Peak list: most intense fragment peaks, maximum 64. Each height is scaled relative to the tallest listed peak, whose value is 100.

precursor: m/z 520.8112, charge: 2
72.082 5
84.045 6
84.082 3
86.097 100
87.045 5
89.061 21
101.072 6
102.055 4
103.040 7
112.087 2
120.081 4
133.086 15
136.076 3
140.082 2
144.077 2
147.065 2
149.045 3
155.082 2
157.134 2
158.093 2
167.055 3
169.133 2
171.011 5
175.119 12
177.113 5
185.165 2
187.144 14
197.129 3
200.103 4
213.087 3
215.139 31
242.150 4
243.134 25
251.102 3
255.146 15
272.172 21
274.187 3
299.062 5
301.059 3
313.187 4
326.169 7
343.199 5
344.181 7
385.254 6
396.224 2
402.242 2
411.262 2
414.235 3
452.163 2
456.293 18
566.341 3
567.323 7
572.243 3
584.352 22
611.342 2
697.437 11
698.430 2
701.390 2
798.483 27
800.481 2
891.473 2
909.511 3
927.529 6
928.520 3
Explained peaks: L/I immonium = 86.097, a2 = 215.139, y7 = 798.483, b2 = 243.134, y5 = 584.352, y2 = 272.172, y4 = 456.293, y2-NH3 = 255.146, y1 = 175.119, y6 = 697.437, b3-H2O = 326.169, b3 = 344.181, Q immonium = 101.072, y8 = 927.529, y3 = 385.254, E-H2O immonium = 84.045, int(TLQ) = 343.199, E immonium = 102.055, int(LQ) = 242.150, int(QA) = 200.103, int(LQA) = 313.187, y8-H2O = 909.511, int(TLQA) = 414.235, y1-NH3 = 158.093, R-NH3 immonium = 112.087
Putative peptide: IETLQAIPR (99%)
Modified residues: none
Matched intensity: 69%
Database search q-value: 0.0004
Neutral mass: 1039.608 Da
Residues whose order the peaks leave open: none

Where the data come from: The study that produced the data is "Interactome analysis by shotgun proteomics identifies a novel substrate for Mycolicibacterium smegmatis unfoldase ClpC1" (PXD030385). The sample analysed here came from Mycolicibacterium smegmatis MC2 155. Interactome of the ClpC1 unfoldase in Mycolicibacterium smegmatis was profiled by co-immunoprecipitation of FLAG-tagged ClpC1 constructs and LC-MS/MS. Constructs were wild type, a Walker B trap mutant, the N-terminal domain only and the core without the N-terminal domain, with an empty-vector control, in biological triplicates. Sample details: strain: MC2155; treatment: anti-FLAG co-immunoprecipitation. Protein cleavage by trypsin. The experiment used Q Exactive as its mass spectrometer.